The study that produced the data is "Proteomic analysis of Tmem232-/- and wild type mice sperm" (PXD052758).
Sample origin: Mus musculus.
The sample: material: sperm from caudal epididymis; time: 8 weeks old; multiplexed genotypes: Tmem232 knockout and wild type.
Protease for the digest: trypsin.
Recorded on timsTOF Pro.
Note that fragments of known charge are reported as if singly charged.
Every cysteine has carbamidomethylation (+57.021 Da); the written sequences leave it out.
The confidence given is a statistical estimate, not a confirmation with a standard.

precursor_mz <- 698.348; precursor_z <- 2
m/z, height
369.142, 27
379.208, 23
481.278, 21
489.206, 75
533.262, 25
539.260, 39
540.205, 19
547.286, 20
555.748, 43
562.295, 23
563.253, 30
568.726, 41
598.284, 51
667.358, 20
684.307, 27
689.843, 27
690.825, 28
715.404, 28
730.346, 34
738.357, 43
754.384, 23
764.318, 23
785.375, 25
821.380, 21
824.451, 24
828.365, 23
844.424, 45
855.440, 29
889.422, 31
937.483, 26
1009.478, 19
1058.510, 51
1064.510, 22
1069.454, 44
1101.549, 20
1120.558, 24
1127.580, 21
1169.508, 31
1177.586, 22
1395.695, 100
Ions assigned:
  379.21 y3
  730.35 y6
  1058.51 y9
  598.28 y10++
  1177.59 y10-H2O
  689.84 parent-NH3++
  1395.70 parent
Plausible peptides:
1. SLHSQLSTYTMK | fairly high
PTMs: none
Share of listed intensity explained: 24%
Backbone bonds with an ion: 4 of 11
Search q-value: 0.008
Protein: Fibrous sheath-interacting protein 2 (Fsip2, A2ARZ3)
Residues: 1283-1294
Species: Mus musculus
Precursor neutral mass: 1394.681 Da
Residues the ladder does not order: S1-L2, S4-L6, S7-Y9, T10-K12